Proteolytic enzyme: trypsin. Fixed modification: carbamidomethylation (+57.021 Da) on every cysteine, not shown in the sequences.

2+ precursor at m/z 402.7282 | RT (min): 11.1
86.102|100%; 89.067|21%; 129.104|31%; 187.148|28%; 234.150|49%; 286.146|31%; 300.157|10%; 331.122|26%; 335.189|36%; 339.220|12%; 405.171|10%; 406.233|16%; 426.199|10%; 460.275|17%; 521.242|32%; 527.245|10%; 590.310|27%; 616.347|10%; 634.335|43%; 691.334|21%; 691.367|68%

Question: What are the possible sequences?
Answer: LGIDATSK
Confidence: 98%

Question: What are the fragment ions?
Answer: y(1)-18 129.104, internal IDA 300.157, y(3) 335.189, y(4) 406.233, y(6) 634.335, y(7) 691.367

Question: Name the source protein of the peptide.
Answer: Uncharacterized protein HP_0396 (HP_0396, O25157, Helicobacter pylori), residues 444 to 451.